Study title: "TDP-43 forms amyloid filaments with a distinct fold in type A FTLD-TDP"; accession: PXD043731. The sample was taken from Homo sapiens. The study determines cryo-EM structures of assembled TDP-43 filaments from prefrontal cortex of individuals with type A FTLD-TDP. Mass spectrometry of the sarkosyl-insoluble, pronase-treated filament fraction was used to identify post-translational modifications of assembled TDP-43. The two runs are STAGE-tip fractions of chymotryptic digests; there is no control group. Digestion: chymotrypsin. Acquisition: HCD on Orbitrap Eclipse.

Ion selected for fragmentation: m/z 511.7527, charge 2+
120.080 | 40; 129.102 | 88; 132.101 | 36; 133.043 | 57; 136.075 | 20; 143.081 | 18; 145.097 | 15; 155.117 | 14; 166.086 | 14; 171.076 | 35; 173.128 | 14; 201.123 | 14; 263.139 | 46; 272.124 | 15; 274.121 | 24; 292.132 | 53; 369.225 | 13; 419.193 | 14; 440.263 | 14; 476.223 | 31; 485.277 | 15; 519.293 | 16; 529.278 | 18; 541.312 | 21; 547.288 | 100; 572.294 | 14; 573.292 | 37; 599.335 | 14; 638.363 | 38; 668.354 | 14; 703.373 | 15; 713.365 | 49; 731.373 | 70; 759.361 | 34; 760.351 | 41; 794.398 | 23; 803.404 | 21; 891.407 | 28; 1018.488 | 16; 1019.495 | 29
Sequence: KFAEAPSC[+57.0215]L
Assignment confidence: 90%
Formula: C45H71N11O14S
Bonds covered: 3 of 8
Observed mass: 1021.491 Da
Peak identities: {"120.08": "Imm-F", "132.10": "y1", "133.04": "Imm-C(cam)", "272.12": "AEA internal", "274.12": "y2-H2O", "292.13": "y2", "419.19": "FAEA internal", "476.22": "y4", "519.29": "a5", "529.28": "b5-H2O", "547.29": "b5", "703.37": "a7", "713.37": "b7-H2O", "731.37": "b7", "891.41": "b8"}